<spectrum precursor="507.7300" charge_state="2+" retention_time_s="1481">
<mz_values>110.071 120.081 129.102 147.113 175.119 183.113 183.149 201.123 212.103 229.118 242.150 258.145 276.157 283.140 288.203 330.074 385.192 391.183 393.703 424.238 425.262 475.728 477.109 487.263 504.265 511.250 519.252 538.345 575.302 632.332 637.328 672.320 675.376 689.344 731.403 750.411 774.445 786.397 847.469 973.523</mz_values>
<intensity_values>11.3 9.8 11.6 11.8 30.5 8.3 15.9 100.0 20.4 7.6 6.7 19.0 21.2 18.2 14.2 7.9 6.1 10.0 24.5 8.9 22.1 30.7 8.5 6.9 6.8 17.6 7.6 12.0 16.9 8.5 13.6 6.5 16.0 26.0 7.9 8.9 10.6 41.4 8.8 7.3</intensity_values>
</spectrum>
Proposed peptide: C(pyrocam)GEM(ox)LHIR
Match confidence: leaning
Other candidates: n/a
Peak annotations: H immonium at 110.071, y1 at 175.119, y2 at 288.203, b3 at 330.074, y3 at 425.262, prec-CH4SO^2 at 475.728, b4 at 477.109, y4 at 538.345

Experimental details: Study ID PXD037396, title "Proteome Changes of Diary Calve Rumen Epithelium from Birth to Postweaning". The origin of the sample is Bos taurus. Recorded for this sample: strain: Holstein; material: rumen epithelium. Digestion protease: trypsin. Spectra were acquired by HCD fragmentation; the instrument was Q Exactive HF.